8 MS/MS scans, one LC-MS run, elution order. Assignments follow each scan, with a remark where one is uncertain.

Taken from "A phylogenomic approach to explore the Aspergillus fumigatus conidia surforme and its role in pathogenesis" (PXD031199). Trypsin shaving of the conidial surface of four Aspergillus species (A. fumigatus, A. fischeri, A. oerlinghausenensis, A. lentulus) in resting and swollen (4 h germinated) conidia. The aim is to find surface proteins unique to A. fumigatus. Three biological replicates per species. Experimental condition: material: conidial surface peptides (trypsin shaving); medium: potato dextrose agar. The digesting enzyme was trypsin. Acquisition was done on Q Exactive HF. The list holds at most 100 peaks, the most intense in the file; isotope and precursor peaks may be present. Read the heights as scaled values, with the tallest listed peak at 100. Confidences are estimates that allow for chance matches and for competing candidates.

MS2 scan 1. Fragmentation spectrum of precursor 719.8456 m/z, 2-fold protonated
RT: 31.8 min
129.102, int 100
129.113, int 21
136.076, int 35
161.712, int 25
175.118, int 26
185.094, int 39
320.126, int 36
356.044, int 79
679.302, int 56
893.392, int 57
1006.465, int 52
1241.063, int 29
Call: ATM(ox)IIVDNSESSR
Confidence: 0.90
PTMs: oxidation on M3
Formula: C57H99N17O24S
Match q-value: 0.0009
Annotation:
893.392 y8
679.302 y6
320.126 b3
175.118 y1
129.113 Imm-R

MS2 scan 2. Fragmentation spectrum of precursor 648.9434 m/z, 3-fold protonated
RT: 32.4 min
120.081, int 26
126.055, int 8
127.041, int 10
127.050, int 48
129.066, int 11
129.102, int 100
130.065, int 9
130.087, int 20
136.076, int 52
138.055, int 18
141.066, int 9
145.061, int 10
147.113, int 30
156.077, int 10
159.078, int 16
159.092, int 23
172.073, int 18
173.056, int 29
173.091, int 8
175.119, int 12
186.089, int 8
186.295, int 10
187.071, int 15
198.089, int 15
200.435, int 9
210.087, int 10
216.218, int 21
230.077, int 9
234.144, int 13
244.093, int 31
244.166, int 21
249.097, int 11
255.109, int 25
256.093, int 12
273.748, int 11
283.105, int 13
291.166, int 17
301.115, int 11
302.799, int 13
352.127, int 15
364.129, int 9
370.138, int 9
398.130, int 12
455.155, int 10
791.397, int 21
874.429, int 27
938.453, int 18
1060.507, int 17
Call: GDAGNGADYWM(ox)SRQEGSK
Confidence: 0.90
PTMs: oxidation on M11
Formula: C79H117N25O31S
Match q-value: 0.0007
Annotation:
129.102 y1-18
136.076 Imm-Y
244.093 b3
147.113 y1
173.056 b2
159.092 Imm-W
791.397 y7
130.087 y1-17
291.166 y3
283.105 b4-18
234.144 y2
398.130 b5-17
301.115 b4
455.155 b6-17
145.061 a2

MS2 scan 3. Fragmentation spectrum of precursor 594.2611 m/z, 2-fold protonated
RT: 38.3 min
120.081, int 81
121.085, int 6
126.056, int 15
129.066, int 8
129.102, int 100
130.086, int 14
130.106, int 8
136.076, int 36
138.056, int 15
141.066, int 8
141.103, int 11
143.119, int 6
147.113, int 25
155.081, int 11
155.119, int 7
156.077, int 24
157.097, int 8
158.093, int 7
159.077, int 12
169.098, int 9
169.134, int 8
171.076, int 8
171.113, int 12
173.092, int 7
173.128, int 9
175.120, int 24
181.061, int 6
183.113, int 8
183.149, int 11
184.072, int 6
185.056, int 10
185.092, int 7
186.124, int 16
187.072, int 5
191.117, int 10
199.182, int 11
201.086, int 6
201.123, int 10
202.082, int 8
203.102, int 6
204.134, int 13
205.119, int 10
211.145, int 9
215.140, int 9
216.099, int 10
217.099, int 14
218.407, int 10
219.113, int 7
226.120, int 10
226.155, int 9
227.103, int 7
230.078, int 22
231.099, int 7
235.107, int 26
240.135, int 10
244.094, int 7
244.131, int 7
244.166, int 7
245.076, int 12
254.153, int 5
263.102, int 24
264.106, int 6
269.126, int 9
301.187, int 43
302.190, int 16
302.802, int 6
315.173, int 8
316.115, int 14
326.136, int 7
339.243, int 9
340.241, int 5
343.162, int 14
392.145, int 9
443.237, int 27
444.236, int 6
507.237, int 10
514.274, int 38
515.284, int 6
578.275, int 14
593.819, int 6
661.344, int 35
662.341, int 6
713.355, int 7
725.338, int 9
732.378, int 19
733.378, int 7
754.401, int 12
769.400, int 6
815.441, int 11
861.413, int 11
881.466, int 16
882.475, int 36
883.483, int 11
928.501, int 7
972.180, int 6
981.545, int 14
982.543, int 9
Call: FDEAFAGAGM(ox)R
Confidence: 0.85
PTMs: oxidation on M10
Formula: C51H74N14O17S
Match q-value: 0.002
From protein: PLC-like phosphodiesterase (ALT_8585, A0AAN4PRV1)
Protein positions: 144-154
Annotation:
120.081 Imm-F
514.274 y6-64
661.344 y7-64
443.237 y5-64
235.107 a2
263.102 b2
175.120 y1
732.378 y8-64
578.275 y6
507.237 y5
725.338 y7
392.145 b3
158.093 y1-17
733.378 y8-64+i
444.236 y5-64+i
121.085 Imm-F+i
264.106 b2+i

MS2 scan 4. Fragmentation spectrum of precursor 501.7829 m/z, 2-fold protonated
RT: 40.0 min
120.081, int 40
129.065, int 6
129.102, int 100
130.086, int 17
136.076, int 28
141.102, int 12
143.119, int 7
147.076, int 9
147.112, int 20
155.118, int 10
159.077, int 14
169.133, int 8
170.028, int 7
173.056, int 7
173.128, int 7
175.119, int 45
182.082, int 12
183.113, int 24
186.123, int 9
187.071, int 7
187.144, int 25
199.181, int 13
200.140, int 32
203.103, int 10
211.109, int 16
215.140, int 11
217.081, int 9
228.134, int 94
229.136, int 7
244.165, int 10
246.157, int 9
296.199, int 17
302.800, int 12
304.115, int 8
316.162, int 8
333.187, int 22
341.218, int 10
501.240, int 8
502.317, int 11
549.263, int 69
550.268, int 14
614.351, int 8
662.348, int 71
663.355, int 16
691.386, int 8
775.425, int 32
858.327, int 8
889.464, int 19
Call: INIISESAR
Confidence: 0.99
PTMs: none
Formula: C42H75N13O15
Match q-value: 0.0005
Annotation:
228.134 b2
662.348 y6
549.263 y5
175.119 y1
775.425 y7
200.140 a2
333.187 y3
889.464 y8
663.355 y6+i
211.109 b2-17
550.268 y5+i
159.077 SA internal
341.218 b3
246.157 y2
217.081 SE internal
316.162 y3-17
304.115 SES internal
229.136 b2+i

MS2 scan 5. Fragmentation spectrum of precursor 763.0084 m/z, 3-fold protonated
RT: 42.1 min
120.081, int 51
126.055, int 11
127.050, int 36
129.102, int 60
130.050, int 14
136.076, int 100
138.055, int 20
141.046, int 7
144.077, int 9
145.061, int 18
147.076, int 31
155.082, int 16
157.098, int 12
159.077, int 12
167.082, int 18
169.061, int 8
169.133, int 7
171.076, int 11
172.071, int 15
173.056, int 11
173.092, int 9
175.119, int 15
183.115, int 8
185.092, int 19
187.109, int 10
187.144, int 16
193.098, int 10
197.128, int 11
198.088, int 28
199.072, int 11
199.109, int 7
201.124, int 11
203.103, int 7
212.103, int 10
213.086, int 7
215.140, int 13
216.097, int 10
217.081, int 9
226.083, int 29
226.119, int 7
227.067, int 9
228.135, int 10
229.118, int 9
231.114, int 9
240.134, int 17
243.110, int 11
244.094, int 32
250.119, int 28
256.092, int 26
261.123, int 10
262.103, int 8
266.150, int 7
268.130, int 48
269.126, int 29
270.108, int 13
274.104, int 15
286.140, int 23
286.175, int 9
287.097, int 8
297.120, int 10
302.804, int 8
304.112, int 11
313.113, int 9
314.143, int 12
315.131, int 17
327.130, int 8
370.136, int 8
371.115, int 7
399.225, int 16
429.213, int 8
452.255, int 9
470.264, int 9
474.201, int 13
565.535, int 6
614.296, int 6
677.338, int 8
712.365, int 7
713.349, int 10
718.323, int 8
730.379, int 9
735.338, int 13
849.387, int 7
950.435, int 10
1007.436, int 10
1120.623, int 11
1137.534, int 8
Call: GSEFAKDNTGYGNDTPSTLANGA
Confidence: 0.90
PTMs: none
Formula: C95H143N27O39
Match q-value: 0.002
Annotation:
136.076 Imm-Y
120.081 Imm-F
268.130 TPS-18 internal
127.050 b2-18
244.094 y3-17
147.076 y2
256.092 b3-18
286.140 TPS internal
145.061 b2
315.131 y4-17
399.225 PSTL internal
274.104 b3
474.201 b5-18
735.338 b7
243.110 y3-18
261.123 y3
1007.436 b10
950.435 b9
713.349 y8-17
730.379 y8
470.264 PSTLA internal
718.323 b7-17
429.213 AKDN internal
849.387 b8
712.365 y8-18

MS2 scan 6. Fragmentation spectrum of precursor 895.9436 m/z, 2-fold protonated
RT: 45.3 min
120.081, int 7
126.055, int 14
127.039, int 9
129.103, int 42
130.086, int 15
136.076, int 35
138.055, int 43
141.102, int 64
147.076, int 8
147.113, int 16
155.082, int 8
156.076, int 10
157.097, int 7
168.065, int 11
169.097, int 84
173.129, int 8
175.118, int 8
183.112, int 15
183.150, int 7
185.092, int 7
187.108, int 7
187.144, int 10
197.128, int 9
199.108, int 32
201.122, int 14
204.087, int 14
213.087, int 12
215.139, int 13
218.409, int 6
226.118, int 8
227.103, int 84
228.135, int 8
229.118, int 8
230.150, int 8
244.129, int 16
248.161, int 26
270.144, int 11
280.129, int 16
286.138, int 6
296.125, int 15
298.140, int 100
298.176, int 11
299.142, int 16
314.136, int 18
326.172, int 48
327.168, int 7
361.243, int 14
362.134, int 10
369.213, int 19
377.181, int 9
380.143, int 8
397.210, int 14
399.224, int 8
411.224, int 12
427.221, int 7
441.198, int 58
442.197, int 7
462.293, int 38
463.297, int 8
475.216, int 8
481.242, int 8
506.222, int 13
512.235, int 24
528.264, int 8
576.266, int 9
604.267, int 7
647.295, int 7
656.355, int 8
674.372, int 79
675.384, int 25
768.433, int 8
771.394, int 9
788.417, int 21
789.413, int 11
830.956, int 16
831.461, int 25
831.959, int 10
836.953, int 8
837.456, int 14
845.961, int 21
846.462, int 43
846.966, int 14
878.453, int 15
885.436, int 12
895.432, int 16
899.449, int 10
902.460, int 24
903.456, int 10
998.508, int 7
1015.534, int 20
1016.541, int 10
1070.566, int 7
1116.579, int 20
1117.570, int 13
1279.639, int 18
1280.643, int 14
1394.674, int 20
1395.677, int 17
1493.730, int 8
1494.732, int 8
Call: APEVDYTLNNPDTLTK
Confidence: 0.99
PTMs: none
Formula: C78H123N19O29
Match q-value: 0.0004
Annotation:
298.140 b3
227.103 PE internal
169.097 b2
674.372 y6
141.102 a2
441.198 PEVD internal
326.172 PEV internal
129.103 y1-18
462.293 y4
136.076 Imm-Y
199.108 PE-28 internal
248.161 y2
512.235 b5
902.460 y8
788.417 y7
1116.579 y10
1015.534 y9
1394.674 y12
369.213 a4
1279.639 y11
314.136 PDT internal
1395.677 y12+i
280.129 b3-18
299.142 b3+i
147.113 y1
296.125 PDT-18 internal
130.086 y1-17
1280.643 y11+i
397.210 b4
361.243 y3
201.122 EV-28 internal
215.139 TL internal
213.087 PD internal
885.436 y8-17
270.144 a3
903.456 y8+i
362.134 DYT-18 internal
187.144 TL-28 internal
1016.541 y9+i
197.128 TL-18 internal
771.394 y7-17
230.150 y2-18
463.297 y4+i
228.135 LN internal
528.264 PDTLT internal
229.118 EV internal
380.143 DYT internal
656.355 y6-18
427.221 PDTL internal
442.197 PEVD internal+i
185.092 PD-28 internal
998.508 y9-17

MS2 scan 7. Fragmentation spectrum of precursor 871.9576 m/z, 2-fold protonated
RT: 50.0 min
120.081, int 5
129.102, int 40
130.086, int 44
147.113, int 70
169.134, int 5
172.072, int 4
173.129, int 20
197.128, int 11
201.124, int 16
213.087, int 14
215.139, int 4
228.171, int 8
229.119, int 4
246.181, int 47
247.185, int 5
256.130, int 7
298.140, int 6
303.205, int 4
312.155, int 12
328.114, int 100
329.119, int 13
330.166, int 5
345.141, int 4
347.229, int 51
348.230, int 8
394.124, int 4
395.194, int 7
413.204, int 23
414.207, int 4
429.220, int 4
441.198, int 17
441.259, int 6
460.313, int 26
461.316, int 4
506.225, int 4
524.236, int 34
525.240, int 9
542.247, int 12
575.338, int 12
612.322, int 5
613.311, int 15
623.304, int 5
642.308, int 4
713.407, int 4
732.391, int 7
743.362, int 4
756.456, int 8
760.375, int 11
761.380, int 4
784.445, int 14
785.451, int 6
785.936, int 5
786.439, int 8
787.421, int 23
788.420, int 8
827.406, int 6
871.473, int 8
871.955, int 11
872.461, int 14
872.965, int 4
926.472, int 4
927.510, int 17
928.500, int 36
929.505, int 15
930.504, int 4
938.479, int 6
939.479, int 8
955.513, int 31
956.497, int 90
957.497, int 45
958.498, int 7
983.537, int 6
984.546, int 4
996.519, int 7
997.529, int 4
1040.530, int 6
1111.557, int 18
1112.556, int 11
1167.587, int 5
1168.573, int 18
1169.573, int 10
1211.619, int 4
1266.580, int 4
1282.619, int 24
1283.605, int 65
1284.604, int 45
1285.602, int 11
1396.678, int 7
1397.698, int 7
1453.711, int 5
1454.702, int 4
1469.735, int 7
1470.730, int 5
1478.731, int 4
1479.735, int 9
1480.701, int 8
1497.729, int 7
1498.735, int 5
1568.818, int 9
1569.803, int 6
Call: GN(deam)ANVRFPVPDDITVK
Confidence: 0.90
Lower-ranked matches: GNAN(deam)VRFPVPDDITVK (prob. 0.05)
PTMs: deamidation on N2
Formula: C77H123N21O25
Annotation, assuming the first:
328.114 PDD internal
956.497 b9
147.113 y1
1283.605 b12
347.229 y3
246.181 y2
957.497 b9+i
1284.604 b12+i
130.086 y1-17
129.102 y1-18
928.500 a9
524.236 PVPDD internal
460.313 y4
787.421 y7
173.129 TV-28 internal
1168.573 b11
441.198 PDDI internal
201.124 TV internal
613.311 b6
929.505 a9+i
213.087 PD internal
872.461 precursor^2+i
329.119 PDD internal+i
575.338 y5
542.247 PDDIT internal
312.155 VPD internal
1285.602 b12+2i
871.955 precursor^2
197.128 PV internal
760.375 b7
1169.573 b11+i
1479.735 b14-18
525.240 PVPDD internal+i
1480.701 b14-17
348.230 y3+i
939.479 b9-17
786.439 y14^2+i
788.420 y7+i
228.171 y2-18
1497.729 b14
958.498 b9+2i
1396.678 b13
1469.735 a14
983.537 y9
441.259 ANVR internal
938.479 b9-18
169.134 PV-28 internal
785.936 y14^2
1498.735 b14+i
247.185 y2+i
330.166 DIT internal
1470.730 a14+i
120.081 Imm-F
761.380 b7+i
1266.580 b12-17
229.119 DI internal
461.316 y4+i
215.139 IT internal
984.546 y9+i
642.308 b12^2
872.965 precursor^2+2i
429.220 b8^2
930.504 a9+2i

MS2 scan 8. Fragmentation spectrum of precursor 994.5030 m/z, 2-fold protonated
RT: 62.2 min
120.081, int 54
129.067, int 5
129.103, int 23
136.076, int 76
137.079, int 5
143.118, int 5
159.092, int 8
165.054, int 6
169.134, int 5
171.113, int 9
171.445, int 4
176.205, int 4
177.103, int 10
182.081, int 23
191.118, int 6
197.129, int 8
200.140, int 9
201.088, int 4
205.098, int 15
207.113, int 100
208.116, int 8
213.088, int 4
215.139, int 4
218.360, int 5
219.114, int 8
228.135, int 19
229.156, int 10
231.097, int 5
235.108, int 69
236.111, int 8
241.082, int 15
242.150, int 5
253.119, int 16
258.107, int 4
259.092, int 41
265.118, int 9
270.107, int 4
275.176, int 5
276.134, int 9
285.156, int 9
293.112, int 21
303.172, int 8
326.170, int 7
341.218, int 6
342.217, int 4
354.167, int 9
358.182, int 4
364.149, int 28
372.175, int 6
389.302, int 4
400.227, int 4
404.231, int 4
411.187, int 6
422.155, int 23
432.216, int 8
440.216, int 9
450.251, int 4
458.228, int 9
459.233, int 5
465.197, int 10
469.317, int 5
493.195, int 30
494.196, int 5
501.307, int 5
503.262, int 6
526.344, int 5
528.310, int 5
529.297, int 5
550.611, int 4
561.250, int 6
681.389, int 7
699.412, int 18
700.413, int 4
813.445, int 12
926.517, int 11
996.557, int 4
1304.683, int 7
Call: AYEEIGLDTAKINLGFAY
Confidence: 0.65
Annotation:
207.113 a2
136.076 Imm-Y
235.108 b2
120.081 Imm-F
259.092 EE internal
493.195 b4
364.149 b3
182.081 y1
422.155 YEE internal
293.112 YE internal
228.135 IN internal
253.119 y2
205.098 GF internal
241.082 EE-18 internal
465.197 a4
177.103 GF-28 internal
171.113 IG internal
265.118 YE-28 internal
354.167 EEI-18 internal
276.134 GFA internal
285.156 NLG internal
200.140 AK internal
219.114 FA internal
236.111 b2+i
208.116 a2+i
1304.683 b12
191.118 FA-28 internal
372.175 EEI internal
341.218 INL internal
137.079 Imm-Y+i
494.196 b4+i
143.118 IG-28 internal
231.097 EE-28 internal
469.317 KINL internal
996.557 y9